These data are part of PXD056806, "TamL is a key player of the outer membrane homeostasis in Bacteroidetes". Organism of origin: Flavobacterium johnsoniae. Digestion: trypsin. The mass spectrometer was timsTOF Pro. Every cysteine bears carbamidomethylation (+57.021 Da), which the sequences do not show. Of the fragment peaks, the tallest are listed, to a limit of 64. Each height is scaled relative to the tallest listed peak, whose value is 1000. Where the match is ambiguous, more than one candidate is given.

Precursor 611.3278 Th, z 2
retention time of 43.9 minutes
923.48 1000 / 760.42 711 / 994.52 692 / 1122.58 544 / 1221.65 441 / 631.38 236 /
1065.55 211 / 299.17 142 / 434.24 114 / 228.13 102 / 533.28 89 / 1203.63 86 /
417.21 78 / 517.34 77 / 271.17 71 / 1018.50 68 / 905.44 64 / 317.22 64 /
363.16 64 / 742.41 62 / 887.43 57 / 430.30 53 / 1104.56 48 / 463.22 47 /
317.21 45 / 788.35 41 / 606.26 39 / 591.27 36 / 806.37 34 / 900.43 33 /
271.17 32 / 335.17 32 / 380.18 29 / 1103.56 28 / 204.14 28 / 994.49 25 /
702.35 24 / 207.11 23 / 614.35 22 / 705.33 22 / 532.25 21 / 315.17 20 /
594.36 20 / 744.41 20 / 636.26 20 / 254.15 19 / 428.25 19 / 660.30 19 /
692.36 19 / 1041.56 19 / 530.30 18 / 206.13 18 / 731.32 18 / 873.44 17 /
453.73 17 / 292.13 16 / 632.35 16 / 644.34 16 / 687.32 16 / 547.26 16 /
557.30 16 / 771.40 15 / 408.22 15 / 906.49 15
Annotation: y2 +GK = 204.14, y3 +L = 317.22, y4 +L = 430.30, y5 +S = 517.34, y6 +N = 631.38, y7 +E = 760.42, y8 +Y = 923.48, y9 +A = 994.52, y10 +A = 1065.55, y10^2+ = 533.28, y11 +G = 1122.58, b3 +VGA = 228.13, b4 +A = 299.17, b6 +YE = 591.27, b7 +N = 705.33, b9 +SL = 905.44, b10 +L = 1018.50, y6-NH3 = 614.35, y7-H2O = 742.41, y8-NH3^2+ = 453.73, y11-H2O = 1104.56, b7-H2O = 687.32, b9-H2O = 887.43, a4 = 271.17, parent = 1221.65, int. NSL = 315.17, int. NSLL = 428.25
Putative IDs:
1. VGAAYENSLLGK - very strong
Mods: none
Chemical formula: C54H88N14O18
Share of listed intensity explained: 81%
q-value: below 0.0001
Protein's organism: Flavobacterium johnsoniae
Precursor neutral mass: 1220.641 Da
Residues the ladder does not order: G11-K12